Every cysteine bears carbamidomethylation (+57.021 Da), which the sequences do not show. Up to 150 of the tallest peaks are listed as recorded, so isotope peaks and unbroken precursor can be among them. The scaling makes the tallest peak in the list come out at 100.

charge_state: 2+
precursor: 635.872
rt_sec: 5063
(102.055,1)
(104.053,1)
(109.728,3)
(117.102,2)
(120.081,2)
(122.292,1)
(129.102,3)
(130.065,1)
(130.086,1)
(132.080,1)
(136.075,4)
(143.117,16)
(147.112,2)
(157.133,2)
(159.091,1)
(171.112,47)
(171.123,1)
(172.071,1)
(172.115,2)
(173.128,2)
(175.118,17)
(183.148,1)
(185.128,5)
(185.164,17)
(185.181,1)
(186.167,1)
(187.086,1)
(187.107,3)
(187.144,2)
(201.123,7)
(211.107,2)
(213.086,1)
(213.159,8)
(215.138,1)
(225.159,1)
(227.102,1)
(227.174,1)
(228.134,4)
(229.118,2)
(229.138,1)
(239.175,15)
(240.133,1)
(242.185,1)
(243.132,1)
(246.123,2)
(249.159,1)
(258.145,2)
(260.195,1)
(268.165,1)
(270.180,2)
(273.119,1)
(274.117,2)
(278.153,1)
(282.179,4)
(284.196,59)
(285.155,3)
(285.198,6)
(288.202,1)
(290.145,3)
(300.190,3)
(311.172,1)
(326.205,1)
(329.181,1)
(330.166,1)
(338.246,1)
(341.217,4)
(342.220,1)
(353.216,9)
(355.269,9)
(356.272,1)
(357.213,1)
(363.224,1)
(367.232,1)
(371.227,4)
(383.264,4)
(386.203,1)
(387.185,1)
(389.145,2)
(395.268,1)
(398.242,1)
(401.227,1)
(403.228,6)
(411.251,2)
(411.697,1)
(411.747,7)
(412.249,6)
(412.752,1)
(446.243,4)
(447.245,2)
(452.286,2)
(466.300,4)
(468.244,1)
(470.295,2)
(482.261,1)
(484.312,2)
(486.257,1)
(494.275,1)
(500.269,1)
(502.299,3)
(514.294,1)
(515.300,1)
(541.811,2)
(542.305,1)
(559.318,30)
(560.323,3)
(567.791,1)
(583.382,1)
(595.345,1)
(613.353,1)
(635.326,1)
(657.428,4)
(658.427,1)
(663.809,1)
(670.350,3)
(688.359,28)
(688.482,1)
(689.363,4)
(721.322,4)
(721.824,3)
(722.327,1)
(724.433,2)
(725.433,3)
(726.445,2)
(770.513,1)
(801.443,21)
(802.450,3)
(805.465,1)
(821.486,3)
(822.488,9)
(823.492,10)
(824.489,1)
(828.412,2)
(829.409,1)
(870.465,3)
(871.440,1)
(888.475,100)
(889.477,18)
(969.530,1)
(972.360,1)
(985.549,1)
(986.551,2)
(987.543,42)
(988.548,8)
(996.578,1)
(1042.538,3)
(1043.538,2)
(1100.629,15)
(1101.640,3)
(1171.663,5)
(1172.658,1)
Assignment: VALVSLEGVIDR
P(correct): 0.99
Modifications: none
Molecular formula: C56H99N15O18
Calculated monoisotopic mass: 1269.7293 Da
Matched intensity: 73%
Backbone bonds with an ion: 11 of 11
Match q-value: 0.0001
Precursor neutral mass: 1269.729 Da
Residues the ladder does not order: none
Peaks accounted for:
Imm-E: 102.06
a2: 143.12
internal-AL-CO: 157.13
b2: 171.11
b2+i: 172.12
internal-SL-CO: 173.13
y1: 175.12
internal-AL: 185.13
internal-LV-CO: 185.16
internal-LV-CO+i: 186.17
internal-VS: 187.11
internal-SL: 201.12
internal-LV: 213.16
internal-LE-CO: 215.14
internal-ID: 229.12
internal-LE: 243.13
internal-GVI: 270.18
y2-NH3: 273.12
internal-LVS-H2O: 282.18
b3: 284.20
b3+i: 285.20
y2: 290.15
internal-LVS: 300.19
internal-SLE: 330.17
a4: 355.27
a4+i: 356.27
internal-ALVS: 371.23
b4: 383.26
y3-NH3: 386.20
internal-SLEG: 387.19
y7^2: 401.23
y3: 403.23
b5-H2O: 452.29
b5: 470.30
y9^2: 494.28
y4: 502.30
y10-H2O^2: 541.81
y10-NH3^2: 542.31
y5: 559.32
y5+i: 560.32
b6: 583.38
y6-H2O: 670.35
y6: 688.36
y6+i: 689.36
y7: 801.44
y7+i: 802.45
y8-H2O: 870.47
y8: 888.48
y8+i: 889.48
y9-H2O: 969.53
y9: 987.54
y9+i: 988.55
y10: 1100.63
y10+i: 1101.64
y11: 1171.66
y11+i: 1172.66

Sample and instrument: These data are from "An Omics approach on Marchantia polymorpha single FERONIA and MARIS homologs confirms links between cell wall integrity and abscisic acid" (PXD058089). Organism(s): Marchantia polymorpha. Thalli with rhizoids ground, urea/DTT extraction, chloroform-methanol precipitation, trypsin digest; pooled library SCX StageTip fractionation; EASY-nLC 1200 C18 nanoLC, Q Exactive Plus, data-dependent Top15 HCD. Conditions of this sample: run type: fraction series; material: thallus with rhizoids; pooled conditions: Tak-1, Tak-2, Mpfer-1, Mpmri-1; extract: strong cation exchange fractionation; fraction: SCX fraction 7. Enzyme used for proteolysis: trypsin. Fragmentation: HCD; instrument: Q Exactive Plus.